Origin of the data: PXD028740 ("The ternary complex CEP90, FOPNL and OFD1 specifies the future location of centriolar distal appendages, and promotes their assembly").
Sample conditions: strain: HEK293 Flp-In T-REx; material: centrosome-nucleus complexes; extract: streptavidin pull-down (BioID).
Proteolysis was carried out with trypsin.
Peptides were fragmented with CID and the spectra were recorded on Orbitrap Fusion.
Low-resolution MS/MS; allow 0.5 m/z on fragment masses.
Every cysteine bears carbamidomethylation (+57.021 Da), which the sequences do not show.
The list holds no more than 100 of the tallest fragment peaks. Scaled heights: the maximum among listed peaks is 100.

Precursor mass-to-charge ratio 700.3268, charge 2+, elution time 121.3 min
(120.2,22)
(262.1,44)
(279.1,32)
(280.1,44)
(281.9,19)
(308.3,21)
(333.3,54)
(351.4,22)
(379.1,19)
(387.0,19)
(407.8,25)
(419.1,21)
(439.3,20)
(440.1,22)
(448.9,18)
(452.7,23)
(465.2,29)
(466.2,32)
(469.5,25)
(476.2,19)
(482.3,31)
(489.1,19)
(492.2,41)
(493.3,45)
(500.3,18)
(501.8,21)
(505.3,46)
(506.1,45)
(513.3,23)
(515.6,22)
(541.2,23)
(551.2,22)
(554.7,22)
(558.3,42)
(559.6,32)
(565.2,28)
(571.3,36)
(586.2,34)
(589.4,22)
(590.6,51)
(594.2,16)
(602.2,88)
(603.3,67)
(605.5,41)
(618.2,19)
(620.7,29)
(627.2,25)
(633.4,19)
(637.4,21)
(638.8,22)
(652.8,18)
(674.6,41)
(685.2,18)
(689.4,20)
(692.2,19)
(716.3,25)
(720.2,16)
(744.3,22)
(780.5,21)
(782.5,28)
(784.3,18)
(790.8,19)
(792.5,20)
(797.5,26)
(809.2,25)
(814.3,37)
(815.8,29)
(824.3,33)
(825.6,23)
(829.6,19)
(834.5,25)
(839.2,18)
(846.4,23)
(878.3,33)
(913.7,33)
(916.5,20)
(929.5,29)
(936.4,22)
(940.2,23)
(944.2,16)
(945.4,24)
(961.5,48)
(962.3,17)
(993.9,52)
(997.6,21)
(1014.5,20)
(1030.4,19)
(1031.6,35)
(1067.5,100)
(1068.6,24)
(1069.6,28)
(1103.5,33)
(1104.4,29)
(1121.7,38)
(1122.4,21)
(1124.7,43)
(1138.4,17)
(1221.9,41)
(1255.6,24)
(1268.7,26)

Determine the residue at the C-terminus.
Leucine or isoleucine [L/I].

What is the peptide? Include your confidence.
1. FNAPGAQQFCFL [99%]

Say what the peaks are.
y2	279.1
y3	439.3
y4	586.2
y7	913.7
y9	1067.5
y10	1138.4
b2	262.1
b3	333.3
b6	558.3
b8	814.3
b9	961.5
b10	1121.7
b11	1268.7
b6-NH3	541.2
b8-NH3	797.5
b10-H2O	1103.5
b9 M+1	962.3
y9 M+1	1068.6
b10-H2O M+1	1104.4

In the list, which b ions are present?
b2, b3, b6, b8, b9, b10 and b11.